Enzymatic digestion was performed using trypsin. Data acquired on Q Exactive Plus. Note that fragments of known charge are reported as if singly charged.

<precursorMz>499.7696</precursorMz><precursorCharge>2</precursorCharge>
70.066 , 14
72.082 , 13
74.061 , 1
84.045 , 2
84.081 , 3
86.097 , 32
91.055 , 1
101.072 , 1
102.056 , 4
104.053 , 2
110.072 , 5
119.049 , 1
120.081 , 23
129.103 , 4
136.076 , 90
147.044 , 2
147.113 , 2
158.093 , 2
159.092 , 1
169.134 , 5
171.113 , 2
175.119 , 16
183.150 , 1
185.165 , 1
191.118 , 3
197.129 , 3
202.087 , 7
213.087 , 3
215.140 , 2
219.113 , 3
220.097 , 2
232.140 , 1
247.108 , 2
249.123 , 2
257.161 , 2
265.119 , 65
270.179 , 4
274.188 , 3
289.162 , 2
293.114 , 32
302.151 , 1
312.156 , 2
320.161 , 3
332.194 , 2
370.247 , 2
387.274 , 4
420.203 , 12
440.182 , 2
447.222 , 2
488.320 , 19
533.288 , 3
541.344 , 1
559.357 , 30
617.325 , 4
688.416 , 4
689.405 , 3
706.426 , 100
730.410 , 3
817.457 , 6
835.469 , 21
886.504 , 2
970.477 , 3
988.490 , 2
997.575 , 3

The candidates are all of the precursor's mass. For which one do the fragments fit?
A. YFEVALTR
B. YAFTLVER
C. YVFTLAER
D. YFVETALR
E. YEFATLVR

Which one? E, YEFATLVR. Count the b and y ions that match: 4 for A, 2 for B, 2 for C, 2 for D and 9 for E.

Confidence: very high, 99%
Fragment assignments:
- 706.426: y6
- 136.076: imm(Y)
- 265.119: a2
- 293.114: b2
- 86.097: imm(L/I)
- 559.357: y5
- 120.081: imm(F)
- 835.469: y7
- 488.320: y4
- 175.119: y1
- 72.082: imm(V)
- 817.457: y7-18
- 102.056: imm(E)
- 387.274: y3
- 688.416: y6-18
- 274.188: y2
- 191.118: int(FA-28)
- 197.129: int(TL-18)
- 689.405: y6-17
- 219.113: int(FA)
- 320.161: int(FAT)
- 84.045: imm(E-18)
- 440.182: b3
- 257.161: y2-17
- 158.093: y1-17
- 370.247: y3-17
- 215.140: int(TL)
- 74.061: imm(T)
- 302.151: int(FAT-18)
- 541.344: y5-18